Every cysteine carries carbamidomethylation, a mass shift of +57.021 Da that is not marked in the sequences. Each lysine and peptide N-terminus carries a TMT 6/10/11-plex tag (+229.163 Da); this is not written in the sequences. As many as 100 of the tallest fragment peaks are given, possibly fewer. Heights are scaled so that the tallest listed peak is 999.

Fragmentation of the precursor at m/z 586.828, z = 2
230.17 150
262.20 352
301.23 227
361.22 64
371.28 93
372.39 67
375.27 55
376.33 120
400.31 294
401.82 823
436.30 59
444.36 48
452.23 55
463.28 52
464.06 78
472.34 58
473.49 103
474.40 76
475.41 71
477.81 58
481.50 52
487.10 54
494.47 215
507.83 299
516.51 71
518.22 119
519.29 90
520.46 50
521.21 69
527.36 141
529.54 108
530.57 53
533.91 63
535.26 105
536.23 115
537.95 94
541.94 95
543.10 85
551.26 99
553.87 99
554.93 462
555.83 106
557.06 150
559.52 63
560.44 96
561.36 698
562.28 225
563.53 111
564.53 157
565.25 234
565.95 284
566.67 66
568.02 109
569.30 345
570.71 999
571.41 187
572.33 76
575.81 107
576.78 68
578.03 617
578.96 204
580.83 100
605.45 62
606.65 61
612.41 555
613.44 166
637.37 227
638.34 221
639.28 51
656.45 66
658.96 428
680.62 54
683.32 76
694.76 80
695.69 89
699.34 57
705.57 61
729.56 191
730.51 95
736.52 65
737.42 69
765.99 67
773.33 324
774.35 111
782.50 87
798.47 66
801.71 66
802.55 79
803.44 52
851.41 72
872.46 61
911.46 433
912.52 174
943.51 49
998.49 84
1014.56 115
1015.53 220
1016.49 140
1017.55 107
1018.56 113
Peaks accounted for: [(262.20, "y2 +SR"), (561.36, "y5 +AVE"), (773.33, "y7 +PD"), (872.46, "y8 +V"), (301.23, "b1 +A"), (400.31, "b2 +V"), (612.41, "b4 +PD"), (782.50, "b6 +AV"), (911.46, "b7 +E"), (998.49, "b8 +S"), (472.34, "y4-H2O"), (578.03, "precursor-H2O²⁺"), (562.28, "y5 M+1"), (613.44, "b4 M+1"), (774.35, "y7 M+1"), (912.52, "b7 M+1")]
Best candidate: AVPDAVESR 98%
Mods: only the fixed ones | Chemical formula: C47[13C]4H86N13[15N]O17 | Calculated monoisotopic mass: 1171.6400 Da | Cleavages seen: 6 of 8 | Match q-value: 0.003 | Source protein: Platelet endothelial cell adhesion molecule (PECAM1, P16284) | Taxon: Homo sapiens | Order not shown by the fragments: P3-D4, A5-V6

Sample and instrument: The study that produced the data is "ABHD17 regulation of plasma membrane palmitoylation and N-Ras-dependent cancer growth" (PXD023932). The sample was obtained from Homo sapiens. Sample details: strain: OCI-AML3; material: cells. Proteins were proteolysed with trypsin. These are CID spectra. Fragment masses are of low resolution, good to about 0.5 m/z.